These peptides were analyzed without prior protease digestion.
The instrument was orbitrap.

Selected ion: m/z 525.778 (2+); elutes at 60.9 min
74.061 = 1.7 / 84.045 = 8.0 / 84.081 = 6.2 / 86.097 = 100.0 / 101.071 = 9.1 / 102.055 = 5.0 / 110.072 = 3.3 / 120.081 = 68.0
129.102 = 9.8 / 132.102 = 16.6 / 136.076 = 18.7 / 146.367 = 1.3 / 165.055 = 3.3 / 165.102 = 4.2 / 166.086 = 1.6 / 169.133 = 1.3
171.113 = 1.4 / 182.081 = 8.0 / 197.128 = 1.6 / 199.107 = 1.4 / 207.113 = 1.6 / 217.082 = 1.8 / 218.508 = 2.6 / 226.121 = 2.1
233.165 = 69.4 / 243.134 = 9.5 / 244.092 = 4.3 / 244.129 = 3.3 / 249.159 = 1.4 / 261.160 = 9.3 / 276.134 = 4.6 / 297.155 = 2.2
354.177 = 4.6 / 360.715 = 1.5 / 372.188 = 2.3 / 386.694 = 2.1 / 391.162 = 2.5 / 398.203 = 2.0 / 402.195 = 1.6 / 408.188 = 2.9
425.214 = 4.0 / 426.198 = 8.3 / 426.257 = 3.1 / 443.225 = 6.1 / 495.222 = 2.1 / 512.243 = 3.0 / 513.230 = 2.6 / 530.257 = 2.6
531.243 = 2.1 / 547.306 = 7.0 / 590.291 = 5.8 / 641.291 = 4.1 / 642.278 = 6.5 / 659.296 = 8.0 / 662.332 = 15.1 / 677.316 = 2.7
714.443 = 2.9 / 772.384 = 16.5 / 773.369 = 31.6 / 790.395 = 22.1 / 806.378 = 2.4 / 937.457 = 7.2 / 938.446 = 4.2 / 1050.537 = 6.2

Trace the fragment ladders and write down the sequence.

The precursor's neutral mass is 1049.541 Da, given m/z 525.778 and charge 2+.

Starting from water plus a proton (19.018), the y series reads from the C-terminus:
y1 132.102: +113.084 = L/I
y ion 547.306: +415.204 = a stretch of undetermined residues
y ion 662.332: +115.026 = D
y ion 937.457: +275.125 = a gap (could be F + Q, or K + M(+15.99), in either order)
Going from the last y ion to the whole peptide (MH+): 113.09 = L/I

b series | from N-terminus | start H+ (1.007):
b2 261.160: +260.153 = a gap (could be F + L/I, in either order)
b ion 790.395: +529.235 = a stretch of undetermined residues
Taking water and the last b ion from MH+ leaves 242.14 = a gap (could be E + L/I, or K + N, in either order)

Given the precursor mass, the b ion at 261.160 and the y ion at 937.457 break bonds that are 147.06 apart: F
Given the precursor mass, the b ion at 261.160 and the y ion at 662.332 break bonds that are 128.06 apart: Q
Given the precursor mass, the b ion at 790.395 and the y ion at 547.306 break bonds that are 286.14 apart: a stretch of undetermined residues
Given the precursor mass, the b ion at 790.395 and the y ion at 132.102 break bonds that are 129.06 apart: E

Result: LFQD[gap 286.14]EL, incomplete where a mass is shown. Read L as L or I.

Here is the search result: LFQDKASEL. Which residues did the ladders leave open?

- KAS: calculated 286.164, observed 286.14
Its calculated mass is 1049.539 Da, and the precursor gives 1049.541.

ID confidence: near certain, 99%
Fragment annotation: Imm-E-18 = 84.045 | Imm-K-17 = 84.081 | Imm-L/I = 86.097 | Imm-Q = 101.071 | Imm-E = 102.055 | Imm-F = 120.081 | y1 = 132.102 | int SE = 217.082 | a2 = 233.165 | y2-18 = 243.134 | int QD = 244.092 | int DK = 244.129 | b2 = 261.160 | int FQ = 276.134 | b3-17 = 372.188 | y7-18^2 = 386.694 | int FQD = 391.162 | int DKAS = 402.195 | int QDKA = 443.225 | y5 = 547.306 | y6 = 662.332 | b7-18 = 772.384 | b7-17 = 773.369 | b7 = 790.395 | y8 = 937.457 | prec = 1050.537